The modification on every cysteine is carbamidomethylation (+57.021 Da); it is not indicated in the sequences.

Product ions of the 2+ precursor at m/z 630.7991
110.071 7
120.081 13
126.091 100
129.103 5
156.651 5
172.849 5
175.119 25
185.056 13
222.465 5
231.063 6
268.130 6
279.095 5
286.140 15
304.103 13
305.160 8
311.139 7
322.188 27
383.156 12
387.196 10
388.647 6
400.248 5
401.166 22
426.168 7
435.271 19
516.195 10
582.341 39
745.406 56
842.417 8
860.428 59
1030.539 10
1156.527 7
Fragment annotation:
- 120.081: imm F
- 126.091: imm K(ac)-NH3
- 175.119: y1+
- 231.063: b2+
- 279.095: int(DY)
- 286.140: int(DK(+42.01))
- 305.160: y2-NH3+
- 311.139: int(YF)
- 322.188: y2+
- 383.156: b3-H2O+
- 401.166: b3+
- 426.168: int(DYF)
- 435.271: y3+
- 516.195: b4+
- 582.341: y4+
- 745.406: y5+
- 842.417: y6-H2O+
- 860.428: y6+
- 1030.539: y7+
Putative peptide: DDK(+42.01)DYFLFR [99%]
Mods: acetylation on K3; Molecular formula: C59H81N13O18; Theoretical neutral mass: 1259.5823 Da; Precursor error: +1.1 ppm; Intensity explained: 84%; Bonds covered: 7 of 8; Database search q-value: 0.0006; Protein: 10 kDa heat shock protein, mitochondrial (HSPE1, P61604); Taxon: Homo sapiens; Observed mass: 1259.584 Da

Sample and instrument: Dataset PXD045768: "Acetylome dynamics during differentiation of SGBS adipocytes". Sample origin: Homo sapiens. Sample details: strain: SGBS; material: differentiating adipocytes (cells); treatment: adipogenic differentiation; extract: acetyl-lysine immunoaffinity enriched peptides. Protease: trypsin. The data come from Q Exactive HF.